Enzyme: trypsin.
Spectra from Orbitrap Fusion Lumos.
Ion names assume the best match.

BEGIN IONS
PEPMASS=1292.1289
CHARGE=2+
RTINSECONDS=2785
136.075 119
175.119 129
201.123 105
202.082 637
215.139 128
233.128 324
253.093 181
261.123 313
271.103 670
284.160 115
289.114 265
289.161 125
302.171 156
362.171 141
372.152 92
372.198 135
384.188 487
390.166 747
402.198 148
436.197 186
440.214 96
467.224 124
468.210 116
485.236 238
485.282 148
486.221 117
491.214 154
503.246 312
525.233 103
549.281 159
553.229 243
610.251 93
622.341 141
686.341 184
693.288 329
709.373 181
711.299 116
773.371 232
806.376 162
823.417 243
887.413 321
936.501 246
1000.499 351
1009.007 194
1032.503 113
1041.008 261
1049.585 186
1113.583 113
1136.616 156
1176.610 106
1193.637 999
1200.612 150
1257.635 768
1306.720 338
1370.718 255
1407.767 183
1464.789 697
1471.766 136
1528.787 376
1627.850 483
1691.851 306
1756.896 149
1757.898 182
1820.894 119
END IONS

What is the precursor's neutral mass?
2582.243 Da, which is the difference m/z − 1.00728 multiplied by 2.

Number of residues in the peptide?
23 residues in total.

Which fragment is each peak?
- 175.119: y1
- 289.161: y2
- 436.197: y3
- 549.281: y4
- 686.341: y5
- 773.371: y6
- 887.413: y7
- 1000.499: y8
- 1113.583: y9
- 1200.612: y10
- 1257.635: y11
- 1370.718: y12
- 1471.766: y13
- 1528.787: y14
- 1691.851: y15
- 1820.894: y16
- 1041.008: y18^2
- 202.082: b2
- 289.114: b3
- 402.198: b4
- 503.246: b5
- 372.198: y3-CH4SO
- 485.282: y4-CH4SO
- 622.341: y5-CH4SO
- 709.373: y6-CH4SO
- 823.417: y7-CH4SO
- 936.501: y8-CH4SO
- 1049.585: y9-CH4SO
- 1136.616: y10-CH4SO
- 1193.637: y11-CH4SO
- 1306.720: y12-CH4SO
- 1407.767: y13-CH4SO
- 1464.789: y14-CH4SO
- 1627.850: y15-CH4SO
- 1756.896: y16-CH4SO
- 1009.007: y18-CH4SO^2
- 1032.503: y18-NH3^2
- 271.103: b3-H2O
- 384.188: b4-H2O
- 485.236: b5-H2O
- 486.221: b5-NH3
- 261.123: a3
- 201.123: int. SL
- 215.139: int. LT
- 284.160: int. SLT-H2O
- 302.171: int. SLT
- 362.171: int. TPY
- 372.152: int. PYE-H2O
- 390.166: int. PYE
- 491.214: int. TPYE
- 553.229: int. PYEY
- 610.251: int. PYEYG
- 711.299: int. PYEYGT
- 136.075: immonium Y
- 1757.898: y16-CH4SO+i

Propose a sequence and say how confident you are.
NSSLTPYEYGTIGSLLNSHLM[+15.9949]NR [confident, 99%]

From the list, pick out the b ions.
b2, b3, b4 and b5.

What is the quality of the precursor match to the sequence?
The expected m/z is 1292.1290, making the error -0.1 ppm.

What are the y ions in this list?
y1, y2, y3, y4, y5, y6, y7, y8, y9, y10, y11, y12, y13, y14, y15, y16 and y18.

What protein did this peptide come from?
TonB-dependent receptor (CTI18_02025, A0A2G8I9T9), residues 334 to 356 (not unique: other genes encoding it, 1).